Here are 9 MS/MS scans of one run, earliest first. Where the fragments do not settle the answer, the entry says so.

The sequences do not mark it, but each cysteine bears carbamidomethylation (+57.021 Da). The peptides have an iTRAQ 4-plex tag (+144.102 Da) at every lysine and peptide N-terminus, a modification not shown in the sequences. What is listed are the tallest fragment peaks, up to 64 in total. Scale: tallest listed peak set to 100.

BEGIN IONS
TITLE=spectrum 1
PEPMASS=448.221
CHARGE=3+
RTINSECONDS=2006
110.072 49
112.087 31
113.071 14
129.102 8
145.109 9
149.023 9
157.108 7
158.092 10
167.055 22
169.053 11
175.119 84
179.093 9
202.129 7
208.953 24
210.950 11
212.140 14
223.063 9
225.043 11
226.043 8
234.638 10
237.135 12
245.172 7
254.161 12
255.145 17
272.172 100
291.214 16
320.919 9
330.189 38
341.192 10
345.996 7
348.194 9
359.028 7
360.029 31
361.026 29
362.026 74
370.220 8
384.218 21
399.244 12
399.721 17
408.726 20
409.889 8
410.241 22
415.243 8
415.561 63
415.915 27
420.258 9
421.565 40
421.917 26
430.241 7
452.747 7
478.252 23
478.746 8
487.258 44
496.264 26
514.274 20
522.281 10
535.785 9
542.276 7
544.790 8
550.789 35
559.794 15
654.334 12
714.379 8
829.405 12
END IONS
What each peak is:
* 110.072 = imm. H
* 112.087 = imm. R-NH3
* 145.109 = cleaved tag
* 157.108 = y1-H2O
* 158.092 = y1-NH3
* 175.119 = y1
* 202.129 = b1
* 245.172 = a2
* 254.161 = y2-H2O
* 255.145 = y2-NH3
* 272.172 = y2
* 330.189 = b3
* 341.192 = y3-H3PO4
* 384.218 = b7²⁺
* 415.561 = precursor-H3PO4³⁺
* 452.747 = b8²⁺
* 478.252 = y4-H3PO4
* 487.258 = b9-H3PO4²⁺
* 496.264 = b5-H2O
* 514.274 = b5
* 522.281 = y10-H3PO4²⁺
* 535.785 = b10-H3PO4²⁺
Call: GAGPSPRHS[+79.9663]PR
ID confidence: confident, 99%
Alternative assignments: none
Modifications: phosphorylation on S9 | Backbone bonds with an ion: 7 of 10 | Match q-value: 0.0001 | From protein: A-kinase anchor protein 10, mitochondrial (Akap10, O88845) | Species: Mus musculus | Observed mass: 1341.641 Da

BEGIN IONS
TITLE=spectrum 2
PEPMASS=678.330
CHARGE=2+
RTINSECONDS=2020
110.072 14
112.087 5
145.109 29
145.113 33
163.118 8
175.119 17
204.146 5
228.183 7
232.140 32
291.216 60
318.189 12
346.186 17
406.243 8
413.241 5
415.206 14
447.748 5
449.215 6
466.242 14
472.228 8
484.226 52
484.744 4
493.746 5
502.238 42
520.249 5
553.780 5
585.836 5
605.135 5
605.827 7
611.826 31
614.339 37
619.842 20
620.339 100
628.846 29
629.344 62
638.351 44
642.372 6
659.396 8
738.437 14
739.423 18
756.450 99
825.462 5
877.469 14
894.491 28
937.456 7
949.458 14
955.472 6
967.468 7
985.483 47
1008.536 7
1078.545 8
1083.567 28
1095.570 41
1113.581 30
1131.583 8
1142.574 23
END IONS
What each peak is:
* 112.087 = imm. R-NH3
* 145.109 = cleaved tag
* 204.146 = a1
* 232.140 = b1
* 291.216 = y1
* 318.189 = a2
* 346.186 = b2
* 406.243 = y2
* 413.241 = y6-H3PO4²⁺
* 415.206 = b3-H2O
* 466.242 = PPRD internal
* 502.238 = b4-H3PO4
* 629.344 = precursor-H3PO4²⁺
* 642.372 = y4-NH3
* 659.396 = y4
* 738.437 = y5-H2O
* 739.423 = y5-NH3
* 756.450 = y5
* 967.468 = b8-H3PO4
Call: SNSS[+79.9663]PPRDK
ID confidence: fairly confident, 95%
Alternative assignments: none
Modifications: phosphorylation on S4 | Backbone bonds with an ion: 6 of 8 | From protein: E3 ubiquitin-protein ligase RBBP6 (Rbbp6, P97868) | Species: Mus musculus | Observed mass: 1354.645 Da

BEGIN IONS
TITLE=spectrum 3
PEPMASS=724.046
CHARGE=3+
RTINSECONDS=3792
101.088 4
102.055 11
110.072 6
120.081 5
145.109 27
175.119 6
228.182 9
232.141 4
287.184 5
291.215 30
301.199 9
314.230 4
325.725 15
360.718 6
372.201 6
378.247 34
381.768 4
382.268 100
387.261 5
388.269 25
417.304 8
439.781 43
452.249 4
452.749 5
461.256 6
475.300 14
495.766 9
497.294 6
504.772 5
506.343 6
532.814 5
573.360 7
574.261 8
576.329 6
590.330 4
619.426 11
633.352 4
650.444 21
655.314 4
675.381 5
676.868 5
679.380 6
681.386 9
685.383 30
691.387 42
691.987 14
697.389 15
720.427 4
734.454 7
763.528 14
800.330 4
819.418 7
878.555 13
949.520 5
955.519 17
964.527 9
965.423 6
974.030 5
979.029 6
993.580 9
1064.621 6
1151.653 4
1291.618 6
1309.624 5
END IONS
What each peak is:
* 120.081 = imm. F
* 145.109 = cleaved tag
* 287.184 = b3-H3PO4²⁺
* 291.215 = y1
* 325.725 = y3²⁺
* 360.718 = b4-H3PO4²⁺
* 378.247 = y2
* 382.268 = y4²⁺
* 417.304 = b1
* 439.781 = y5²⁺
* 461.256 = b6-H3PO4²⁺
* 497.294 = y6²⁺
* 504.772 = b7-H3PO4²⁺
* 532.814 = y7²⁺
* 573.360 = b3-H3PO4
* 576.329 = y8²⁺
* 633.352 = y9²⁺
* 650.444 = y3
* 655.314 = b10-H3PO4²⁺
* 676.868 = y10²⁺
* 691.387 = precursor-H3PO4³⁺
* 720.427 = b4-H3PO4
* 763.528 = y4
* 878.555 = y5
* 993.580 = y6
* 1064.621 = y7
* 1151.653 = y8
* 1309.624 = b10-H3PO4
Call: KSS[+79.9663]FSNSADDIKSK
ID confidence: tentative, 60%
Alternative assignments: KS[+79.9663]SFSNSADDIKSK, tentative, 40%
These differ only in where the modification sits.
From protein: Chromobox protein homolog 5 (Cbx5, Q61686) | Species: Mus musculus | Observed mass: 2169.116 Da

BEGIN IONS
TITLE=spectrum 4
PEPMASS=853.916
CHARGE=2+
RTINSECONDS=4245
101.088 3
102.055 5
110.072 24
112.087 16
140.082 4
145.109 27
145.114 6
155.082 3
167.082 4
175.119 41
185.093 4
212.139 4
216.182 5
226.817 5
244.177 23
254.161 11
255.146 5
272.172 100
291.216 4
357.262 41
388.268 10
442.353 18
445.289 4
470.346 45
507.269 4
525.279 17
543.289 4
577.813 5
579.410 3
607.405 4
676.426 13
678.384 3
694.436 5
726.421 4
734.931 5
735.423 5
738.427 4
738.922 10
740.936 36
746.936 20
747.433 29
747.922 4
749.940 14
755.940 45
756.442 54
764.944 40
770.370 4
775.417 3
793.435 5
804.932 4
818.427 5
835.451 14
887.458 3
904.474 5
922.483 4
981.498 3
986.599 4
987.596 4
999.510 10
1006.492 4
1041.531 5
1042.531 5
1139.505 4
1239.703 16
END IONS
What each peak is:
* 110.072 = imm. H
* 112.087 = imm. R-NH3
* 145.109 = cleaved tag
* 155.082 = PG internal
* 167.082 = PS-H2O internal
* 175.119 = y1
* 185.093 = PS internal
* 216.182 = a1
* 244.177 = b1
* 254.161 = y2-H2O
* 255.146 = y2-NH3
* 272.172 = y2
* 357.262 = b2
* 442.353 = a3
* 470.346 = b3
* 525.279 = y5-H3PO4
* 579.410 = a4
* 607.405 = b4
* 676.426 = b5-H3PO4
* 804.932 = precursor-H3PO4²⁺
* 835.451 = y8-H3PO4
* 986.599 = b8-H3PO4
* 987.596 = b8-H3PO4 M+1
* 1139.505 = y10-H3PO4
Call: VLLHS[+79.9663]PGRPSS[+79.9663]PR
ID confidence: fairly confident, 95%
Alternative assignments: none
Modifications: phosphorylation on S5 and phosphorylation on S11 | Backbone bonds with an ion: 6 of 12 | From protein: PDZ and LIM domain protein 2 (Pdlim2, Q8R1G6) | Species: Mus musculus | Observed mass: 1705.817 Da

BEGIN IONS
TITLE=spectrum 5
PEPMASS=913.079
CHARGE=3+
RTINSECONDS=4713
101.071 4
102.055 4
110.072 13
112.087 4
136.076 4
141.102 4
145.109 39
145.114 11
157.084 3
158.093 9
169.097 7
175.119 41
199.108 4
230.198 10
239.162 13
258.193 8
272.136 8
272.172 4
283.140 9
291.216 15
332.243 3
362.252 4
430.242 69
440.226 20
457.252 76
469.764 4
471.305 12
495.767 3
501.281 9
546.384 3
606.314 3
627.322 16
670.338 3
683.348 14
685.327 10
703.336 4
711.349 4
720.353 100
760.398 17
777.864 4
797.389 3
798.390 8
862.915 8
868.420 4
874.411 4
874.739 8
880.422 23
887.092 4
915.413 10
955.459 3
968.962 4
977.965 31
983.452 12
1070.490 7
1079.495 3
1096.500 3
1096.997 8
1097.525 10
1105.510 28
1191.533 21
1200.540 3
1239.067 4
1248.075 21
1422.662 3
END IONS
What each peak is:
* 102.055 = imm. E
* 112.087 = imm. R-NH3
* 141.102 = PA-CO internal
* 145.109 = cleaved tag
* 158.093 = y1-NH3
* 169.097 = PA internal
* 175.119 = y1
* 230.198 = a1
* 258.193 = b1
* 272.136 = y2-NH3
* 283.140 = ANP internal
* 430.242 = b3
* 440.226 = y4-NH3
* 457.252 = y4
* 501.281 = b4
* 627.322 = y12²⁺
* 683.348 = y6
* 685.327 = b6-H2O
* 703.336 = b6
* 711.349 = y14-H2O²⁺
* 720.353 = y14²⁺
* 777.864 = y15²⁺
* 797.389 = y7
* 862.915 = y17²⁺
* 868.420 = y8
* 880.422 = precursor-H3PO4³⁺
* 915.413 = b8-H3PO4
* 968.962 = y19-H3PO4²⁺
* 1097.525 = y11
* 1105.510 = y22-H3PO4²⁺
* 1191.533 = y24-H3PO4²⁺
* 1200.540 = b11-H3PO4
* 1422.662 = y14-NH3
Call: LGDASDT[+79.9663]EAVDGERGTAANPEPANR
ID confidence: leaning, 80%
Alternative assignments: LGDAS[+79.9663]DTEAVDGERGTAANPEPANR, doubtful, 15%
These differ only in where the modification sits.
From protein: Centrosomal protein of 170 kDa protein B (Cep170b, Q80U49) | Species: Mus musculus | Observed mass: 2736.215 Da

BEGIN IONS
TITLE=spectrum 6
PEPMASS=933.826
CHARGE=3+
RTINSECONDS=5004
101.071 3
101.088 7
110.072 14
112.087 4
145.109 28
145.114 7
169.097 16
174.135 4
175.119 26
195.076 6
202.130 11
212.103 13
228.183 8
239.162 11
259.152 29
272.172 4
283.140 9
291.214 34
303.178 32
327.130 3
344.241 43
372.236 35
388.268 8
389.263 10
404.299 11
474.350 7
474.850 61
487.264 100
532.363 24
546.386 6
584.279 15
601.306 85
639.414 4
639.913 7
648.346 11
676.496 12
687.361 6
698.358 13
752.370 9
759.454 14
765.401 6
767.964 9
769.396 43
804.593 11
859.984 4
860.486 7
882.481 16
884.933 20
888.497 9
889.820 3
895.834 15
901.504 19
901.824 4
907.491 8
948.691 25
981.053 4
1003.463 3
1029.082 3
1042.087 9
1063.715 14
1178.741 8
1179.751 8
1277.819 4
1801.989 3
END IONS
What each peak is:
* 101.071 = imm. Q
* 145.109 = cleaved tag
* 169.097 = PA internal
* 174.135 = a1
* 202.130 = b1
* 212.103 = NP internal
* 259.152 = b2
* 283.140 = NPA internal
* 291.214 = y1
* 327.130 = DNP internal
* 344.241 = a3
* 372.236 = b3
* 404.299 = y2
* 474.850 = y4²⁺
* 487.264 = b4
* 532.363 = y5²⁺
* 584.279 = b5-NH3
* 601.306 = b5
* 639.414 = y7²⁺
* 676.496 = y3
* 698.358 = b6
* 752.370 = b7-NH3
* 759.454 = y9-NH3²⁺
* 767.964 = y9²⁺
* 769.396 = b7
* 859.984 = y11-H3PO4²⁺
* 860.486 = y11-H3PO4²⁺ M+1
* 882.481 = b8
* 948.691 = y4
* 1063.715 = y5
* 1178.741 = y6
* 1179.751 = y6 M+1
* 1277.819 = y7
Call: GGIDNPAITS[+79.9663]DQEVDDKKIK
ID confidence: fairly confident, 85%
Alternative assignments: GGIDNPAIT[+79.9663]SDQEVDDKKIK, doubtful, 10%
These differ only in where the modification sits.
Modifications: phosphorylation on S10 | Backbone bonds with an ion: 16 of 19 | From protein: Rho GTPase-activating protein 5 (Arhgap5, P97393) | Species: Mus musculus | Observed mass: 2798.456 Da

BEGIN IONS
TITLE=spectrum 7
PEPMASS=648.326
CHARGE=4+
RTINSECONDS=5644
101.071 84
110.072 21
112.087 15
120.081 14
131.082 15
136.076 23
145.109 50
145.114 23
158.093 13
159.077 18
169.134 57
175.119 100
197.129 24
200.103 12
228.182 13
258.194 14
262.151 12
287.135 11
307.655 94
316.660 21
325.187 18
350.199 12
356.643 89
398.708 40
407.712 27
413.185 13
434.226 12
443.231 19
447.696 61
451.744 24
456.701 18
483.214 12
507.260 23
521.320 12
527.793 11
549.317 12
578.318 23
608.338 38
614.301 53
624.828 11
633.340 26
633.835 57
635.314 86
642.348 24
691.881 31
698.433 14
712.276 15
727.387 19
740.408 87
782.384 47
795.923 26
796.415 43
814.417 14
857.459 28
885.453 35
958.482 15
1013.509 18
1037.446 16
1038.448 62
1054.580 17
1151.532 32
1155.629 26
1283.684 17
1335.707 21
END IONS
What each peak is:
* 101.071 = imm. Q
* 112.087 = imm. R-NH3
* 120.081 = imm. F
* 131.082 = SA-CO internal
* 136.076 = imm. Y
* 145.109 = cleaved tag
* 158.093 = y1-NH3
* 159.077 = SA internal
* 169.134 = PV-CO internal
* 175.119 = y1
* 197.129 = PV internal
* 200.103 = AQ internal
* 287.135 = y2-NH3
* 307.655 = b4-H3PO4²⁺
* 325.187 = QPV internal
* 356.643 = b4²⁺
* 407.712 = b6-H3PO4²⁺
* 413.185 = b5²⁺
* 443.231 = b7-H3PO4²⁺
* 447.696 = b6-H2O²⁺
* 456.701 = b6²⁺
* 483.214 = b7-H2O²⁺
* 507.260 = b8-H3PO4²⁺
* 521.320 = TKF internal
* 527.793 = y7²⁺
* 578.318 = y8²⁺
* 614.301 = b4-H3PO4
* 633.340 = y9-H2O²⁺
* 633.835 = y9-NH3²⁺
* 635.314 = y5
* 642.348 = y9²⁺
* 691.881 = y10²⁺
* 698.433 = PVQTK internal
* 712.276 = b4
* 727.387 = b5-H3PO4
* 740.408 = y11²⁺
* 782.384 = y6
* 795.923 = y12-NH3²⁺
* 814.417 = b6-H3PO4
* 885.453 = b7-H3PO4
* 1013.509 = b8-H3PO4
* 1054.580 = y7
* 1155.629 = y8
* 1283.684 = y9
Call: S[+79.9663]REDLSAQPVQTKFPAYER
ID confidence: confident, 99%
Alternative assignments: none
Modifications: phosphorylation on S1 | Backbone bonds with an ion: 11 of 18 | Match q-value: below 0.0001 | From protein: Tight junction protein 1 (Tjp1, P39447) | Species: Mus musculus | Observed mass: 2589.275 Da

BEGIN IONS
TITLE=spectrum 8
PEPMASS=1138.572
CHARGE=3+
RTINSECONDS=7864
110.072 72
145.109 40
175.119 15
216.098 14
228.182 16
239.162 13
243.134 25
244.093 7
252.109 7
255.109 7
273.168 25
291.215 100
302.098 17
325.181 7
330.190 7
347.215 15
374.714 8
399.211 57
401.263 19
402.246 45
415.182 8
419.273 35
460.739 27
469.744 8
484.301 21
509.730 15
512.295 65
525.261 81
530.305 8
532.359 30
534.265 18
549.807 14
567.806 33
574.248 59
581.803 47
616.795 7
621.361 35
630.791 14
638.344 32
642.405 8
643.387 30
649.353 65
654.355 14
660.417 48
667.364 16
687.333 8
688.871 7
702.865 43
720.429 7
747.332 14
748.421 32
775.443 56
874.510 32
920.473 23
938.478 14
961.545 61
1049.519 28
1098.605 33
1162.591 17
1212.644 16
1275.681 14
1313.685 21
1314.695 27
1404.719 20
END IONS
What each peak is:
* 110.072 = imm. H
* 145.109 = cleaved tag
* 216.098 = TN internal
* 243.134 = EI internal
* 244.093 = DQ internal
* 252.109 = NH internal
* 273.168 = b1
* 291.215 = y1
* 302.098 = GDE internal
* 325.181 = b5-H3PO4²⁺
* 330.190 = b2
* 374.714 = b6-H3PO4²⁺
* 399.211 = b3-H3PO4
* 401.263 = y2-H2O
* 402.246 = y2-NH3
* 415.182 = GDEI internal
* 419.273 = y2
* 460.739 = b8-H3PO4²⁺
* 509.730 = b8²⁺
* 512.295 = b4-H3PO4
* 525.261 = b9-H3PO4²⁺
* 532.359 = y3
* 549.807 = y8²⁺
* 574.248 = b9²⁺
* 581.803 = b10-H3PO4²⁺
* 630.791 = b10²⁺
* 638.344 = b11-H3PO4²⁺
* 642.405 = y4-H2O
* 643.387 = y4-NH3
* 649.353 = b5-H3PO4
* 660.417 = y4
* 687.333 = b11²⁺
* 702.865 = b12-H3PO4²⁺
* 747.332 = b5
* 748.421 = b6-H3PO4
* 775.443 = y5
* 874.510 = y6
* 920.473 = b8-H3PO4
* 961.545 = y7
* 1049.519 = b9-H3PO4
* 1098.605 = y8
* 1162.591 = b10-H3PO4
* 1212.644 = y9
* 1275.681 = b11-H3PO4
* 1313.685 = y10
* 1314.695 = y10 M+1
* 1404.719 = b12-H3PO4
Call: QGS[+79.9663]LHVGDEILEINGTNVTNHSVDQLQK
ID confidence: confident, 99%
Alternative assignments: none
Modifications: phosphorylation on S3 | Backbone bonds with an ion: 17 of 27 | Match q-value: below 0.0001 | From protein: 55 kDa erythrocyte membrane protein (Mpp1, P70290) | Species: Mus musculus | Observed mass: 3412.694 Da

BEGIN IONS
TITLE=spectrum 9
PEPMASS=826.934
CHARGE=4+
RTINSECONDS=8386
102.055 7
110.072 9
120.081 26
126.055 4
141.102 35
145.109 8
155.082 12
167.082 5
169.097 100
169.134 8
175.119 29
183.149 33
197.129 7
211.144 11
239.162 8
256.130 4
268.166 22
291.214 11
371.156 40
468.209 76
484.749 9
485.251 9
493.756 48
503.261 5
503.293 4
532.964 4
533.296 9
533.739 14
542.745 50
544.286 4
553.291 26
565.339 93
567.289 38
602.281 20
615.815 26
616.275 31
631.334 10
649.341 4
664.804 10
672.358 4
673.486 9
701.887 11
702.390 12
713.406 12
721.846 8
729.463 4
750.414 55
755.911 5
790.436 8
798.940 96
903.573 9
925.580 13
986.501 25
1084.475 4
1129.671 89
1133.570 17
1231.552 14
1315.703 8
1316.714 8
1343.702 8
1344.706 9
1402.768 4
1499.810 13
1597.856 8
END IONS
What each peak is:
* 102.055 = imm. E
* 120.081 = imm. F
* 141.102 = PA-CO internal
* 145.109 = cleaved tag
* 155.082 = PG internal
* 169.097 = PA internal
* 169.134 = VP-CO internal
* 175.119 = y1
* 183.149 = PI-CO internal
* 197.129 = VP internal
* 211.144 = PI internal
* 256.130 = PGT internal
* 268.166 = PAV internal
* 371.156 = PGTD internal
* 468.209 = PPGTD internal
* 493.756 = b8-H3PO4²⁺
* 503.293 = TEK internal
* 532.964 = y13³⁺
* 533.739 = b8-H2O²⁺
* 542.745 = b8²⁺
* 565.339 = y8²⁺
* 567.289 = b9-H3PO4²⁺
* 615.815 = b10-H3PO4²⁺
* 616.275 = b9²⁺
* 664.804 = b10²⁺
* 672.358 = b11-H3PO4²⁺
* 673.486 = y4
* 701.887 = y11²⁺
* 702.390 = y11²⁺ M+1
* 713.406 = b5-H3PO4
* 750.414 = y12²⁺
* 798.940 = y13²⁺
* 903.573 = y6
* 986.501 = b8-H3PO4
* 1084.475 = b8
* 1129.671 = y8
* 1133.570 = b9-H3PO4
* 1231.552 = b9
* 1343.702 = b11-H3PO4
* 1344.706 = b11-H3PO4 M+1
* 1402.768 = y11
* 1499.810 = y12
Call: LTRES[+79.9663]GTDFPIPAVPPGTDPETEKLIR
ID confidence: tentative, 40%
Alternative assignments: LT[+79.9663]RESGTDFPIPAVPPGTDPETEKLIR, tentative, 40%; LTRESGT[+79.9663]DFPIPAVPPGTDPETEKLIR, doubtful, 10%
These differ only in where the modification sits.
From protein: Septin-4 (Septin4, P28661) | Species: Mus musculus | Observed mass: 3303.707 Da

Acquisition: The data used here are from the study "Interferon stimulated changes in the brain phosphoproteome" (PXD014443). This sample is of Mus musculus origin. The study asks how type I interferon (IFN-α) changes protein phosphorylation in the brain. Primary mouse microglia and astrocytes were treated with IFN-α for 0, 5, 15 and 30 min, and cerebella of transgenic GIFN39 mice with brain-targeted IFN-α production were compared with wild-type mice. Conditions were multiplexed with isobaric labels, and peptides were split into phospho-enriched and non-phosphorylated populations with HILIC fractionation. Sample details: material: primary astrocytes; extract: singly phosphorylated peptides; fraction: 2. Digestion protease: trypsin. Which instrument? Q Exactive.